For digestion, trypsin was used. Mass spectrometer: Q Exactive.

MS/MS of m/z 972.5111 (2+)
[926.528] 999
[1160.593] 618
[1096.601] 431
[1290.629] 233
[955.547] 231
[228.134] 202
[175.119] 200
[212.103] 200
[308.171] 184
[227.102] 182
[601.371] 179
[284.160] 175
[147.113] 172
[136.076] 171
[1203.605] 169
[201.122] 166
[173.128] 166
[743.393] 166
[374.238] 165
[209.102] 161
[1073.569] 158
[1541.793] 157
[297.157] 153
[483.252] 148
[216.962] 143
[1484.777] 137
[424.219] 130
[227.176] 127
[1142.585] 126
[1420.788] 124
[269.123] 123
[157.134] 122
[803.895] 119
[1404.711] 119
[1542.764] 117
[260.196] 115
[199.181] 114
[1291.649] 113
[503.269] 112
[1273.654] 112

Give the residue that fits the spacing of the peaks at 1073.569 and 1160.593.
The residue mass of serine (S) is 87.032, which matches the gap of 87.024.

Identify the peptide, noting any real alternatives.
TSITGPNISM(+15.99)PEVNLNIK - firm

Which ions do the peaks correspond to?
y1: 147.113
y2: 260.196
y3: 374.238
y5: 601.371
y8: 926.528
y9: 1073.569
y10: 1160.593
y13: 1484.777
y14: 1541.793
y10-CH4SO: 1096.601
y10-H2O: 1142.585
b3-H2O: 284.160
int GPN: 269.123

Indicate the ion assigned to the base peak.
Identity of m/z 926.528: y8 - the last 8 residues (PEVNLNIK), charge 1+.

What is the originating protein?
AHNAK nucleoprotein (ahnak, F1QZ50), residues 707 to 724.

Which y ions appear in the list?
y1, y2, y3, y5, y8, y9, y10, y13 and y14.

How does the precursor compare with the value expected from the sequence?
We calculate m/z 972.5090, so the error is +2.2 ppm.